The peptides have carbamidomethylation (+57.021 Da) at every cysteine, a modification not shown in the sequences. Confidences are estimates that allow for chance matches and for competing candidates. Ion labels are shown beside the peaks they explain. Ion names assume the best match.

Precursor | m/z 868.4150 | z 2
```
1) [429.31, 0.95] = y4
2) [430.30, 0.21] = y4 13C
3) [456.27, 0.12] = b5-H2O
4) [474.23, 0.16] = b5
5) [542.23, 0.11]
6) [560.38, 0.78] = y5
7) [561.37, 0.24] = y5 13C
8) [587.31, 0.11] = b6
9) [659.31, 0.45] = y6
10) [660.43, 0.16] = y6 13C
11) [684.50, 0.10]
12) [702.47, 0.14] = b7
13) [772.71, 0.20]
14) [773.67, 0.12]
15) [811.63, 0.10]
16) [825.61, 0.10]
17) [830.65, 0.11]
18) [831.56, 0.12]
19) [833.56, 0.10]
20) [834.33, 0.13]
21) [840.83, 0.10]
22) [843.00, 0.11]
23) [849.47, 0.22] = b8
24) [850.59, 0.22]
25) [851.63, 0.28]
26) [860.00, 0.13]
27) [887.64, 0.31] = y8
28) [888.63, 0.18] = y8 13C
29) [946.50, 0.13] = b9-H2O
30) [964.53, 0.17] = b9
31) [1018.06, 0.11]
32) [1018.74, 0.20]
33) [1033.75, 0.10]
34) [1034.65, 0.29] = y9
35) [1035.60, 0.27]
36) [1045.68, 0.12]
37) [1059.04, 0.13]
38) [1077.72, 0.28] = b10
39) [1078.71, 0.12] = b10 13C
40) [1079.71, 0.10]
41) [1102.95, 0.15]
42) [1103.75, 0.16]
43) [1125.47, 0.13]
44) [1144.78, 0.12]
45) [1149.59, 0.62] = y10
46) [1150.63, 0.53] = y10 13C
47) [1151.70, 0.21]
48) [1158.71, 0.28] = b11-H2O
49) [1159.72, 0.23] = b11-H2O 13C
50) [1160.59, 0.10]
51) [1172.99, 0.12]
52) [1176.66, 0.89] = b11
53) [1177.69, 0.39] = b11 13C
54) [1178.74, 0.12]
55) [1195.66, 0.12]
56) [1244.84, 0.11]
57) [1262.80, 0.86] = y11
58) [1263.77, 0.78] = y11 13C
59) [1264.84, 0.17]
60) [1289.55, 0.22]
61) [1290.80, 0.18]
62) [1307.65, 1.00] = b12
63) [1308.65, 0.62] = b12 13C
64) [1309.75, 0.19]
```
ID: SDDGVLDFDIVMPNAK (99%)
Modifications: none; Molecular formula: C75H118N18O27S; Intensity explained: 69%; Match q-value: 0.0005; From protein: Organic hydroperoxide resistance protein OhrB (ohrB, P80242); Protein positions: 20-35; Organism: Bacillus subtilis; Termini: one end was not made by the enzyme

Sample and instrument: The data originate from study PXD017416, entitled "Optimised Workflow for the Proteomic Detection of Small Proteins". Sample: Bacillus subtilis subsp. subtilis str. 168. The sample: strain: 168 trp+; material: cells (intracellular proteins); extract: Lys-C digest; method: LTQ Orbitrap Elite, CID. MS2 fragmentation method: CID. Expect fragment mass errors of up to 0.5 m/z.